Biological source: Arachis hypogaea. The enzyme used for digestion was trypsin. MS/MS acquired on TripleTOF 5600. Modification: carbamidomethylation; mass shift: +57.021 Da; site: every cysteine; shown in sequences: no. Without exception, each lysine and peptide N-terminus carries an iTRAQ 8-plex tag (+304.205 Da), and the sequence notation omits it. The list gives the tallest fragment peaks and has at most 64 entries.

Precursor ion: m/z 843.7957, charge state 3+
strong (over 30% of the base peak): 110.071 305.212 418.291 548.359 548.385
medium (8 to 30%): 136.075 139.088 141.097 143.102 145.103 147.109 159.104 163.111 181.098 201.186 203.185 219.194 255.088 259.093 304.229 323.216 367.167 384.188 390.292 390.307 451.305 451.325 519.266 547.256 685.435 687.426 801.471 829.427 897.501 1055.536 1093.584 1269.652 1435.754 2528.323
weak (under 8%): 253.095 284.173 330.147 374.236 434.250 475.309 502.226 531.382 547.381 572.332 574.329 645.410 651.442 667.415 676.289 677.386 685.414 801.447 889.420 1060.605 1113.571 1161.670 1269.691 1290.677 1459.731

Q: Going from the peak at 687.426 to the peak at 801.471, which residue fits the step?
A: The two peaks differ by 114.045; this matches asparagine (N), residue mass 114.043.

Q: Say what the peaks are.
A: 451.325 -> y1+, 685.435 -> y3+, 1060.605 -> y6+, 1161.670 -> y7+, 418.291 -> b1+, 687.426 -> b4+, 801.471 -> b5+, 1093.584 -> b7+, 667.415 -> y3-H2O+, 572.332 -> y7-H2O++, 390.307 -> a1+, 384.188 -> internal-PTAN, 676.289 -> internal-PTANYE, 110.071 -> H immonium, 136.075 -> Y immonium, 305.212 -> cleaved tag

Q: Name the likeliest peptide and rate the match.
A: IPTANYEFGATFIDHPK (prob. 0.99)